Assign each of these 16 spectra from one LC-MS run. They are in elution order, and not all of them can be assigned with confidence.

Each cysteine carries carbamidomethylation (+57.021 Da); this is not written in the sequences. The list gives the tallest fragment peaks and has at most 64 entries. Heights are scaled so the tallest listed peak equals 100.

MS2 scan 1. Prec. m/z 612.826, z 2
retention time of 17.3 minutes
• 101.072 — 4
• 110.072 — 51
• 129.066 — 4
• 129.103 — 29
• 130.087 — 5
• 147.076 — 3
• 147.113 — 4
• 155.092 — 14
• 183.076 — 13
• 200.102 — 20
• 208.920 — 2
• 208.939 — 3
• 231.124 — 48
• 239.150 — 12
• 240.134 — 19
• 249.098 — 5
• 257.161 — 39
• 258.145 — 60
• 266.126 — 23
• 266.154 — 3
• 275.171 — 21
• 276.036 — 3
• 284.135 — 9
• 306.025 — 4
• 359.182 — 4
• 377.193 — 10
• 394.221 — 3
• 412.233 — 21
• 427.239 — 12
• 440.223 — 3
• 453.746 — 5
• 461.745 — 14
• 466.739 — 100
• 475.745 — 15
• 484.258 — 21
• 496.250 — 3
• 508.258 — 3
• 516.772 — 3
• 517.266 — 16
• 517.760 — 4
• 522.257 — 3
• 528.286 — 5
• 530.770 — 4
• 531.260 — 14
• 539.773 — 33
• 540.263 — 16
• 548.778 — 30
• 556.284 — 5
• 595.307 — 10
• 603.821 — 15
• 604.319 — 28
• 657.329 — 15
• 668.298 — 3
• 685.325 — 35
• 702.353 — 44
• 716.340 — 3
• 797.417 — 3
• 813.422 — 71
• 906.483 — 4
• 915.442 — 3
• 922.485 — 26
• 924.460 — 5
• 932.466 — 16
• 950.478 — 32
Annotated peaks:
147.11: y1
275.17: y2
412.23: y3
200.10: b2
427.24: b4
556.28: b5
685.33: b6
813.42: b7
950.48: b8
475.75: b8++
539.77: b9++
129.10: y1-H2O
130.09: y1-NH3
257.16: y2-H2O
258.15: y2-NH3
394.22: y3-H2O
183.08: b2-NH3
668.30: b6-NH3
932.47: b8-H2O
466.74: b8-H2O++
530.77: b9-H2O++
531.26: b9-NH3++
528.29: a5
657.33: a6
922.49: a8
603.82: parent-H2O++
604.32: parent-NH3++
266.13: internal-HQ
101.07: immonium Q
110.07: immonium H
Best match: AQAREEKHQK (99%)

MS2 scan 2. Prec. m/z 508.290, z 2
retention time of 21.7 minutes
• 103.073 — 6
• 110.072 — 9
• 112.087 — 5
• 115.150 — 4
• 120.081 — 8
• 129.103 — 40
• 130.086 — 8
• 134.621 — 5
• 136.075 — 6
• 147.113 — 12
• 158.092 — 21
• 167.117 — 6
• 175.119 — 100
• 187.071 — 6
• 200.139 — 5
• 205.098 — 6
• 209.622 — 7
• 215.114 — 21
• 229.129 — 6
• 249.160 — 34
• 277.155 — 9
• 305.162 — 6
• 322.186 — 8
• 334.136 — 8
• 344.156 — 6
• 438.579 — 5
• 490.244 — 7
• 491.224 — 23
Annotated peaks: none made
Best match: no reliable match

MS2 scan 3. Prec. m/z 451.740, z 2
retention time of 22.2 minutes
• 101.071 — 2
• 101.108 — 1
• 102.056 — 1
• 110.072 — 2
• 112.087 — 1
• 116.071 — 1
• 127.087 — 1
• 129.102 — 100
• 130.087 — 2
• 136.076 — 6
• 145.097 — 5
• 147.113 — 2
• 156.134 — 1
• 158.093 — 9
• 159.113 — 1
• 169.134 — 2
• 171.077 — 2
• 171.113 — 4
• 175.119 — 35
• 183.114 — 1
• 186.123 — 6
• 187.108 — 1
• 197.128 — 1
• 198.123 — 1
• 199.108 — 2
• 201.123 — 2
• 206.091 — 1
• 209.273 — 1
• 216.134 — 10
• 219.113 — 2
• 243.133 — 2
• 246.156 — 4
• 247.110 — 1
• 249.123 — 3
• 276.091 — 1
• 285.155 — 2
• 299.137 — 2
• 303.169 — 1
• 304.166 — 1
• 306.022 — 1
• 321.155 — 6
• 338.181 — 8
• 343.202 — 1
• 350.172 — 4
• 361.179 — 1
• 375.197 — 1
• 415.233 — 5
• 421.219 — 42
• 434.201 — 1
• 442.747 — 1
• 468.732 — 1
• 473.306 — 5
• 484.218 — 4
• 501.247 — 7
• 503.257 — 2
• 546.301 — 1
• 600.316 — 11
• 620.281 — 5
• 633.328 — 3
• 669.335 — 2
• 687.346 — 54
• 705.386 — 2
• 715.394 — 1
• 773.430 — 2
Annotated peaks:
175.12: y1
338.18: y2
501.25: y3
600.32: y4
687.35: y5
216.13: b2
303.17: b3
158.09: y1-NH3
321.16: y2-NH3
484.22: y3-NH3
669.34: y5-H2O
198.12: b2-H2O
199.11: b2-NH3
285.16: b3-H2O
350.17: internal-SVY
101.11: immonium K
112.09: immonium R-NH3
136.08: immonium Y
Best match: SKSVYYR (98%)
From protein: Golgi resident protein GCP60 (ACBD3, Q9H3P7)
Organism: Homo sapiens

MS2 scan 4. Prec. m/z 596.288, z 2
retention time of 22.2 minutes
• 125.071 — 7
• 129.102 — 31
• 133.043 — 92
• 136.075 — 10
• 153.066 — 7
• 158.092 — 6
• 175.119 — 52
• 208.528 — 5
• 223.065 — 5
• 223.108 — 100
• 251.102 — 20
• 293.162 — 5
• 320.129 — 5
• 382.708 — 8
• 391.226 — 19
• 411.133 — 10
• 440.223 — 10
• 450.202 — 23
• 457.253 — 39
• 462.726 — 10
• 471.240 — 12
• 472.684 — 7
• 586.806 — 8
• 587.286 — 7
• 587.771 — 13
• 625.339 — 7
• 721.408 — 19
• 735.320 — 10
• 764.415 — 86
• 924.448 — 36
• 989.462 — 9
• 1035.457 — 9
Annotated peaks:
175.12: y1
457.25: y4
391.23: y7++
471.24: y8++
251.10: b2
411.13: b3
735.32: b6
158.09: y1-NH3
440.22: y4-NH3
764.42: y7-NH3
382.71: y7-NH3++
924.45: y8-NH3
462.73: y8-NH3++
223.11: a2
587.29: parent-H2O++
587.77: parent-NH3++
133.04: immonium C(cam)
136.08: immonium Y
Best match: SYCPARPGQR (80%)

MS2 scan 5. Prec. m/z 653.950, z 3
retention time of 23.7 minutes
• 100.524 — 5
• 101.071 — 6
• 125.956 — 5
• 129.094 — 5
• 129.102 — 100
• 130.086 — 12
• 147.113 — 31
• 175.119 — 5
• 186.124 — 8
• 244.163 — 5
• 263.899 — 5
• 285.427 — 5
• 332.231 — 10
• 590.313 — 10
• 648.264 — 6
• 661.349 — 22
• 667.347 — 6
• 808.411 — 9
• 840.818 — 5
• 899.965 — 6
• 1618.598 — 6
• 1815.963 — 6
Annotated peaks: none made
Best match: no peptide assigned

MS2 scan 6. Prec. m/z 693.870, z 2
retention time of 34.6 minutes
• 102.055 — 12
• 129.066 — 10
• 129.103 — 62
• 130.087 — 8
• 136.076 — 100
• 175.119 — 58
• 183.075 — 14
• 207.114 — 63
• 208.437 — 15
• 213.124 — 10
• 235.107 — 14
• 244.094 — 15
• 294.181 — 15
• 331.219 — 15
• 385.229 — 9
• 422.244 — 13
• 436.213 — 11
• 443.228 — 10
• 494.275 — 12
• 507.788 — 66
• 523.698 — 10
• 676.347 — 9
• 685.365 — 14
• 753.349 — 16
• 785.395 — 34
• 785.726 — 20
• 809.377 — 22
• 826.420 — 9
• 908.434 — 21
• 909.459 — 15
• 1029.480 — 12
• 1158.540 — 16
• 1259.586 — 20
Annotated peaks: none made
Best match: unknown

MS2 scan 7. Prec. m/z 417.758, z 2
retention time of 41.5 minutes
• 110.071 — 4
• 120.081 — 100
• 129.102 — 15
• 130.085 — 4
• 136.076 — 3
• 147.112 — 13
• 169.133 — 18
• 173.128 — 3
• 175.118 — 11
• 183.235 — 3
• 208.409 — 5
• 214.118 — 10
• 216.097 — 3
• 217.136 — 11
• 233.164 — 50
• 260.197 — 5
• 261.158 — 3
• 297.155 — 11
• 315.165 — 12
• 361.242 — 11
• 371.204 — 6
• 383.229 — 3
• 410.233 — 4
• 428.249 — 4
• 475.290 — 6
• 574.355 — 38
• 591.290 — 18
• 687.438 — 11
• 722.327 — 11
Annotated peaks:
147.11: y1
260.20: y2
361.24: y3
475.29: y4
574.36: y5
687.44: y6
261.16: b2
129.10: y1-H2O
130.09: y1-NH3
233.16: a2
214.12: internal-VN
216.10: internal-NT
297.16: internal-VNT-H2O
315.17: internal-VNT
428.25: internal-IVNT
120.08: immonium F
Best match: FIVNTLK (95%)

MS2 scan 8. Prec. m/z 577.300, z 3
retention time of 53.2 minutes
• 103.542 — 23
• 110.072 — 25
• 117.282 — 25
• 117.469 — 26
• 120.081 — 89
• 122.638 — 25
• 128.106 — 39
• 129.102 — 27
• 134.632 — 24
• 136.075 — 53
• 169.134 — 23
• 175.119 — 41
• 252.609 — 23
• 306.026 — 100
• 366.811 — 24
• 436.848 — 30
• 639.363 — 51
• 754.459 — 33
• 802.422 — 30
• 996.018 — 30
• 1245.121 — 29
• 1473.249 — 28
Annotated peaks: none made
Best match: unidentified

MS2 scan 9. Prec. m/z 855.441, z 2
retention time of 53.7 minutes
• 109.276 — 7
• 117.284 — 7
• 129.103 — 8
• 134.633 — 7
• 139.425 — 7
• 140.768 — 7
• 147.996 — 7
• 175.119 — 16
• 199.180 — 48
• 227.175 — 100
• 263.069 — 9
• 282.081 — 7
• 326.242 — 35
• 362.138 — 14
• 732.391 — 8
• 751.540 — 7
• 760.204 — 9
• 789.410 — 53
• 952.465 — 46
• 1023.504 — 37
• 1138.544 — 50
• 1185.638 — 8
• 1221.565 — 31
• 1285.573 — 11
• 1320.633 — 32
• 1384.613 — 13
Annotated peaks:
175.12: y1
732.39: y6
789.41: y7
952.47: y8
1023.50: y9
1138.54: y10
1285.57: y11
227.18: b2
326.24: b3
199.18: a2
263.07: internal-M(+15.99)D
362.14: internal-VM(+15.99)D
Best match: IIVVM(+15.99)DAYGSELVER (99%)
From protein: Long-chain-fatty-acid--CoA ligase 1 (ACSL1, P33121)
Organism: Homo sapiens

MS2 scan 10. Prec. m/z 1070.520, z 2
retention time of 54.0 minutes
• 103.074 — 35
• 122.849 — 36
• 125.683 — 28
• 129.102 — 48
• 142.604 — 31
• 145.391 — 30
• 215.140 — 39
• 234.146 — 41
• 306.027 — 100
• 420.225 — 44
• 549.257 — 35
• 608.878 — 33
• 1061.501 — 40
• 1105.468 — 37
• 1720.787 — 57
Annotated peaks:
234.15: y2
420.23: y3
549.26: y4
215.14: b2
129.10: y1-H2O
1061.50: parent-H2O++
Best match: TLFVAGERCDVETLEWSK (60%)

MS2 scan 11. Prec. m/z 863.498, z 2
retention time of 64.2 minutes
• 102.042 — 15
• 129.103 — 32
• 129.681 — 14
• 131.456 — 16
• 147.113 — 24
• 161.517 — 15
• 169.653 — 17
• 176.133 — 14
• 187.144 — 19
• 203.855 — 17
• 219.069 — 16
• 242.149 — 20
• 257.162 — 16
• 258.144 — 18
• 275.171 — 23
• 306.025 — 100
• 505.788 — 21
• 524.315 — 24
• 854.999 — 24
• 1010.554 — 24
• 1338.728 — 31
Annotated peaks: none made
Best match: unidentified

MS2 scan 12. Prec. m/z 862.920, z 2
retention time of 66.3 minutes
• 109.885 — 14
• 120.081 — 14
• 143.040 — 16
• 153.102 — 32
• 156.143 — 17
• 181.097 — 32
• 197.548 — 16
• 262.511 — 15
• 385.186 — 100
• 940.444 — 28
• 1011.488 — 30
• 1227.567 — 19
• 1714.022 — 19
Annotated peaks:
1011.49: y8
1227.57: y10
385.19: b3
Best match: QQQIDTGENLYKCK (60%)

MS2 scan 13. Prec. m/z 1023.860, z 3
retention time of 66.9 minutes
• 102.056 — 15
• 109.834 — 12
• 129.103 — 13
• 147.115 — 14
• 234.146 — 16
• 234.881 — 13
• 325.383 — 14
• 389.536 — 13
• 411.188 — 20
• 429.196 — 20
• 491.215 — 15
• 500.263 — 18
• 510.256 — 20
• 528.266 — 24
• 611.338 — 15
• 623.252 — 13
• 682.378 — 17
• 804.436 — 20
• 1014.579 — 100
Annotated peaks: none made
Best match: not identified

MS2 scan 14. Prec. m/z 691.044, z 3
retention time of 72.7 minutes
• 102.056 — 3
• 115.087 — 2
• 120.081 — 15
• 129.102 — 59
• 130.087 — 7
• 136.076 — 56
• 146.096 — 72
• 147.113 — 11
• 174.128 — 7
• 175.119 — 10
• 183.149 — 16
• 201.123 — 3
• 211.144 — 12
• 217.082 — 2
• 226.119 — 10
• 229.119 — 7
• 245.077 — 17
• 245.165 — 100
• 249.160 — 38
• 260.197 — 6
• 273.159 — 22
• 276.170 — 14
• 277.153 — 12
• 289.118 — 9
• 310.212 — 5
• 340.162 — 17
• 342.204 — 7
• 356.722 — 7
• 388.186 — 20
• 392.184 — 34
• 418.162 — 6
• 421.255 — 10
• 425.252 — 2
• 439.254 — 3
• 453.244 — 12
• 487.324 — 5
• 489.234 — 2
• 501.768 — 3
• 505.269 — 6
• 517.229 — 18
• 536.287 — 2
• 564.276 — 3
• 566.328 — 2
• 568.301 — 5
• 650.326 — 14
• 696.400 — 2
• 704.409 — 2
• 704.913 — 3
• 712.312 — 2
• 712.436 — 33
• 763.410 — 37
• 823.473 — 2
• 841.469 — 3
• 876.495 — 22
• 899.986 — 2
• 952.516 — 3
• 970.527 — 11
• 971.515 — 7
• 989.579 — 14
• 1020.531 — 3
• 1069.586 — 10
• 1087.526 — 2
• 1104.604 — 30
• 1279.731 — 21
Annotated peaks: none made
Best match: no reliable match

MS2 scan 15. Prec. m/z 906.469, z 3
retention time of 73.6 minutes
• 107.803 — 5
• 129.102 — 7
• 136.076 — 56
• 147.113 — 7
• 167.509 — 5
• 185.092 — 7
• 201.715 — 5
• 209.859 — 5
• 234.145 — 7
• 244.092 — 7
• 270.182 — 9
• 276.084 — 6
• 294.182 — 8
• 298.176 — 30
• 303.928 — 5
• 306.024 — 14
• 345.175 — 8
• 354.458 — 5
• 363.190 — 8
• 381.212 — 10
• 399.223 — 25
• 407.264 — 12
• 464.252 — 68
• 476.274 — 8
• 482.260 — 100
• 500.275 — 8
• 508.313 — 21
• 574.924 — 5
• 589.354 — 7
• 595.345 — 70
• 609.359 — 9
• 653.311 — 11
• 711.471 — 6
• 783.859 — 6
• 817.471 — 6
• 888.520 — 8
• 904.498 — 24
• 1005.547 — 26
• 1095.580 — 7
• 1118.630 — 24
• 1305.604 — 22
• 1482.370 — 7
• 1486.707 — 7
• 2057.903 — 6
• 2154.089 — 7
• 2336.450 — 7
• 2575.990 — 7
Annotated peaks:
147.11: y1
234.15: y2
363.19: y3
476.27: y4
589.35: y5
817.47: y7
904.50: y8
1005.55: y9
1118.63: y10
399.22: b4
129.10: y1-H2O
345.18: y3-H2O
381.21: b4-H2O
1305.60: b13-H2O
653.31: b13-H2O++
270.18: internal-AVV
136.08: immonium Y
Best match: EAVVHGLNESEASYLITSVELLESK (90%)
From protein: Long-chain-fatty-acid--CoA ligase 4 (ACSL4, O60488)
Organism: Homo sapiens

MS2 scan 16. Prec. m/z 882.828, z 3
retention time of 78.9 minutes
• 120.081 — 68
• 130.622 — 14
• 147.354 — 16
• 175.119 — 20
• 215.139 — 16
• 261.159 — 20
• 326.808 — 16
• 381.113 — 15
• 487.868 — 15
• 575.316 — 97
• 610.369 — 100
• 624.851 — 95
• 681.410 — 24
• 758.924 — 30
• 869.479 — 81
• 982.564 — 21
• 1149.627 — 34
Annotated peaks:
175.12: y1
610.37: y5
681.41: y6
869.48: y8
982.56: y9
1149.63: b11
575.32: b11++
624.85: b12++
758.92: b15-NH3++
Best match: DPLPGRSDVLVVVVSMLSTAPQPIR (90%)
From protein: ADP-ribosylation factor-binding protein GGA1 (GGA1, Q9UJY5)
Organism: Homo sapiens

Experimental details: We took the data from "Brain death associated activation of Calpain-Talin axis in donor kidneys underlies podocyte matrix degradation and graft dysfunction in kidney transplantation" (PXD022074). In terms of species, the sample is from Homo sapiens. For digestion, trypsin was used. The mass spectrometer was Q Exactive HF.